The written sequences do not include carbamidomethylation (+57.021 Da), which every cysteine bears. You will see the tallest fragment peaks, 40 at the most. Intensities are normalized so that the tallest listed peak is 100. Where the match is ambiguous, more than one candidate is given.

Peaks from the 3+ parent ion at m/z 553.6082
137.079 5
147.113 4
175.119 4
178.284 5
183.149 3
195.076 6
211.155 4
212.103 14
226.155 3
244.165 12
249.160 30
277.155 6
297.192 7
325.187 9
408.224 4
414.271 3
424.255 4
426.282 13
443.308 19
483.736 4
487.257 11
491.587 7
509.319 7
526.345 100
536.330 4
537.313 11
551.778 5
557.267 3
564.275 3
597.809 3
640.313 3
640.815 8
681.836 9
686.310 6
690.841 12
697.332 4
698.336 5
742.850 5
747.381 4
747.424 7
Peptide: ADRVDEARVDEVER
Posterior probability: 90%
Modifications: none; Precursor mass error: +0.5 ppm; Backbone bonds with an ion: 5 of 13; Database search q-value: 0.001; Observed mass: 1657.803 Da; Order taken from the database: A1-D2, R3-D5, A7-D10, E11-E13
Identified fragments: 175.119 (y1), 487.257 (y8++), 551.778 (y9++), 491.587 (y12+++), 557.267 (b5), 686.310 (b6), 564.275 (b10++), 742.850 (b13++)

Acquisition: Sample organism: Escherichia coli. The proteins had been digested by trypsin. Instrument for these spectra: Orbitrap Fusion Lumos.